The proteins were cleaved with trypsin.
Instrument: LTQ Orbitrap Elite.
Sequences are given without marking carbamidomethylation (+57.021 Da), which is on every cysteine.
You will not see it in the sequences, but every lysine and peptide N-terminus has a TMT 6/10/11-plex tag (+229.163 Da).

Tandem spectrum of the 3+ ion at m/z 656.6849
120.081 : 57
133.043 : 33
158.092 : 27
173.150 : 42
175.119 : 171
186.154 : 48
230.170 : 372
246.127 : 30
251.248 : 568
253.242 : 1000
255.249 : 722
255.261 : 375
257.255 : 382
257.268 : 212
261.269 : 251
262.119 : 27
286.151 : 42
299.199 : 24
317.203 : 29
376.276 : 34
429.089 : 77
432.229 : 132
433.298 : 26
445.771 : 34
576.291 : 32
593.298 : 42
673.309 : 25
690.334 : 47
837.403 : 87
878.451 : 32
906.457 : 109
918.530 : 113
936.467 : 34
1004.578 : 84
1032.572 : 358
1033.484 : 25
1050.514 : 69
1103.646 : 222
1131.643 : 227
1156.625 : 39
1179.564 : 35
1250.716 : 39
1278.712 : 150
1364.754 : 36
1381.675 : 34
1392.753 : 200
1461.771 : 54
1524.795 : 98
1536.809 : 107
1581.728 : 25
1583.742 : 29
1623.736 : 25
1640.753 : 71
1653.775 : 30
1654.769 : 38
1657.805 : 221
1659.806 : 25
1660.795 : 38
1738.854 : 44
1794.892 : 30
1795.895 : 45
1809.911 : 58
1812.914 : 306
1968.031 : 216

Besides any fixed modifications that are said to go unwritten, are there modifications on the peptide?
No.

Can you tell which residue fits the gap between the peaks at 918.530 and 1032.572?
It works out to 114.042, which fits asparagine (N) (residue mass 114.043).

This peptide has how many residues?
It has 12 residues.

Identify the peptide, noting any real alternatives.
SDKENVFNCIQR 99%

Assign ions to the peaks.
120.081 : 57 [immonium F]
133.043 : 33 [immonium C(cam)]
158.092 : 27 [y1-NH3]
173.150 : 42 [?]
175.119 : 171 [y1]
186.154 : 48 [?]
230.170 : 372 [tag ion]
246.127 : 30 [?]
251.248 : 568 [?]
253.242 : 1000 [?]
255.249 : 722 [?]
255.261 : 375 [?]
257.255 : 382 [?]
257.268 : 212 [?]
261.269 : 251 [?]
262.119 : 27 [?]
286.151 : 42 [y2-NH3]
299.199 : 24 [?]
317.203 : 29 [b1]
376.276 : 34 [?]
429.089 : 77 [?]
432.229 : 132 [b2]
433.298 : 26 [?]
445.771 : 34 [?]
576.291 : 32 [y4]
593.298 : 42 [?]
673.309 : 25 [y5-NH3]
690.334 : 47 [y5]
837.403 : 87 [y6]
878.451 : 32 [?]
906.457 : 109 [?]
918.530 : 113 [b4]
936.467 : 34 [y7]
1004.578 : 84 [a5]
1032.572 : 358 [b5]
1033.484 : 25 [y8-NH3]
1050.514 : 69 [y8]
1103.646 : 222 [a6]
1131.643 : 227 [b6]
1156.625 : 39 [?]
1179.564 : 35 [y9]
1250.716 : 39 [a7]
1278.712 : 150 [b7]
1364.754 : 36 [a8]
1381.675 : 34 [?]
1392.753 : 200 [b8]
1461.771 : 54 [?]
1524.795 : 98 [?]
1536.809 : 107 [y10]
1581.728 : 25 [?]
1583.742 : 29 [?]
1623.736 : 25 [?]
1640.753 : 71 [?]
1653.775 : 30 [?]
1654.769 : 38 [?]
1657.805 : 221 [?]
1659.806 : 25 [?]
1660.795 : 38 [?]
1738.854 : 44 [?]
1794.892 : 30 [?]
1795.895 : 45 [?]
1809.911 : 58 [?]
1812.914 : 306 [?]
1968.031 : 216 [precursor]

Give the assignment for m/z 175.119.
For m/z 175.119, the assignment is y1: the last residue (R), charge 1+.

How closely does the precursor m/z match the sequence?
The m/z should be 656.6840 in theory, so the error is +1.4 ppm.